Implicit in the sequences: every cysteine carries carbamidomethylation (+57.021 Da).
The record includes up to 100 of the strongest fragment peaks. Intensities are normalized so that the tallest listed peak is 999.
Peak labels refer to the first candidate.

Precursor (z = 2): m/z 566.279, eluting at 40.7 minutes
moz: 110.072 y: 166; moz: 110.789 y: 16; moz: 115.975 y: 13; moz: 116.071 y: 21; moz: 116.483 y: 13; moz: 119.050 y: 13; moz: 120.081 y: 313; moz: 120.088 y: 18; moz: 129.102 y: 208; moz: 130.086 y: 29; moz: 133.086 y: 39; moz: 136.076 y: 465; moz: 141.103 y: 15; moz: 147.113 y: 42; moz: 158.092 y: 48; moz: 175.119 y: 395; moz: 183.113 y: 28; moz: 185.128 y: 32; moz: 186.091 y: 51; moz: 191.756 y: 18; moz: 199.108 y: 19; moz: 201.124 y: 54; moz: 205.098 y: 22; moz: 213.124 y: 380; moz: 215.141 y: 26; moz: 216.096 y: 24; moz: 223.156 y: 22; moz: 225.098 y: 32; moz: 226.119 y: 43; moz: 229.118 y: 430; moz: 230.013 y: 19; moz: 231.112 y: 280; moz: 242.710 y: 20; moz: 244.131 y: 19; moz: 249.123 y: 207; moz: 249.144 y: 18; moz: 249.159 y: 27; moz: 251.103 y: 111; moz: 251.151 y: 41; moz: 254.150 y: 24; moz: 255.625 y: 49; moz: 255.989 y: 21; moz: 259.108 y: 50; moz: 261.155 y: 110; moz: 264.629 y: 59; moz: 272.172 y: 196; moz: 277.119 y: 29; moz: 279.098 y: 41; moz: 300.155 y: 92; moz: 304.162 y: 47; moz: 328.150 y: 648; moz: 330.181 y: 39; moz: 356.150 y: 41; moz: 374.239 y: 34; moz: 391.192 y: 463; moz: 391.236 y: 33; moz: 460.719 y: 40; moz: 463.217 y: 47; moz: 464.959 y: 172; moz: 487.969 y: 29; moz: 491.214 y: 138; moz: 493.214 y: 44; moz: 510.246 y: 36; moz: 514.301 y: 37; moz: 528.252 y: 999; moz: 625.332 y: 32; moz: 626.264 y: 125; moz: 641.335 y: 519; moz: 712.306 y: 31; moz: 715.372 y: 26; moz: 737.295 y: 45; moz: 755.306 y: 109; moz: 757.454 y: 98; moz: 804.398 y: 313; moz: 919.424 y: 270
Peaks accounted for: 110.072 imm. H, 136.076 imm. Y, 158.092 y1-NH3+, 175.119 y1+, 185.128 a2+, 201.124 internal LD-CO, 213.124 b2+, 223.156 internal LH-CO, 225.098 internal HS, 229.118 internal LD, 251.103 internal DY-CO, 251.151 internal LH, 255.625 y4-H2O++, 264.629 y4++, 279.098 internal DY, 300.155 a3+, 304.162 y2+, 328.150 b3+, 391.192 y3+, 463.217 a4+, 491.214 b4+, 510.246 y4-H2O+, 528.252 y4+, 641.335 y5+, 804.398 y6+, 919.424 y7+
Best match: (ac)-GLDYLHSER
Chance of being right: 0.90
Lower-ranked matches: -
Chemical formula: C49H74N14O17; Theoretical neutral mass: 1130.5356 Da; Explained intensity: 67%; Source protein: Serine/threonine-protein kinase 25 (STK25, O00506); Residues: 127-135; Organism: Homo sapiens; Order not shown by the fragments: G1-L2

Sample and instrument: Sample: Homo sapiens. Proteolytic enzyme: trypsin. Acquired with HCD fragmentation.